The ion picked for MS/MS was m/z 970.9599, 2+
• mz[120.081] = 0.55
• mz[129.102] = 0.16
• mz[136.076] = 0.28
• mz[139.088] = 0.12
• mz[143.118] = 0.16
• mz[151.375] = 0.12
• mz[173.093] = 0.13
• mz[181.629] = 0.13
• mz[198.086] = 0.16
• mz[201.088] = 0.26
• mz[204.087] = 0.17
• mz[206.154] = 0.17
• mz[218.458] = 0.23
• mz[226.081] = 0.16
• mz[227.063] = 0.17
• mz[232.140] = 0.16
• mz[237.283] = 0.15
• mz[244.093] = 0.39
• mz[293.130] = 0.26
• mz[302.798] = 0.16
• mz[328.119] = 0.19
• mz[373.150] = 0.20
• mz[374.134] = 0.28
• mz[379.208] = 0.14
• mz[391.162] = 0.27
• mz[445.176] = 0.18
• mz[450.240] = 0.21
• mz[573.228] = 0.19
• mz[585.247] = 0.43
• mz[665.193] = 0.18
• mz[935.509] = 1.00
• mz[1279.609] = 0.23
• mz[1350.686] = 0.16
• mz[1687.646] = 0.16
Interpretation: QDFAEATNEPGLAFAFGR
Confidence in the match: 90%
Modified residues: none; Theoretical neutral mass: 1939.9064 Da; Error: -0.6 ppm; Bond coverage: 7 of 17; Neutral mass: 1939.905 Da; Residues the ladder does not order: Q1-D2, A4-E5, A6-E9, P10-F14, G17-R18
Annotated peaks:
• mz[120.081] = 0.55 imm(F)
• mz[129.102] = 0.16 unassigned
• mz[136.076] = 0.28 unassigned
• mz[139.088] = 0.12 unassigned
• mz[143.118] = 0.16 unassigned
• mz[151.375] = 0.12 unassigned
• mz[173.093] = 0.13 internal AT
• mz[181.629] = 0.13 unassigned
• mz[198.086] = 0.16 unassigned
• mz[201.088] = 0.26 internal AE
• mz[204.087] = 0.17 unassigned
• mz[206.154] = 0.17 unassigned
• mz[218.458] = 0.23 unassigned
• mz[226.081] = 0.16 b2-H2O
• mz[227.063] = 0.17 b2-NH3
• mz[232.140] = 0.16 y2
• mz[237.283] = 0.15 unassigned
• mz[244.093] = 0.39 b2
• mz[293.130] = 0.26 unassigned
• mz[302.798] = 0.16 unassigned
• mz[328.119] = 0.19 unassigned
• mz[373.150] = 0.20 b3-H2O
• mz[374.134] = 0.28 b3-NH3
• mz[379.208] = 0.14 y3
• mz[391.162] = 0.27 b3
• mz[445.176] = 0.18 b4-NH3
• mz[450.240] = 0.21 y4
• mz[573.228] = 0.19 b5-H2O
• mz[585.247] = 0.43 unassigned
• mz[665.193] = 0.18 unassigned
• mz[935.509] = 1.00 y9
• mz[1279.609] = 0.23 unassigned
• mz[1350.686] = 0.16 y13
• mz[1687.646] = 0.16 unassigned

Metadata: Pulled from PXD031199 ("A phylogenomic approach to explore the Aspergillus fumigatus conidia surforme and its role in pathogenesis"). Recorded for this sample: material: conidial surface peptides (trypsin shaving); medium: potato dextrose agar. The protein sample was treated with trypsin for digestion. Measured on Q Exactive HF.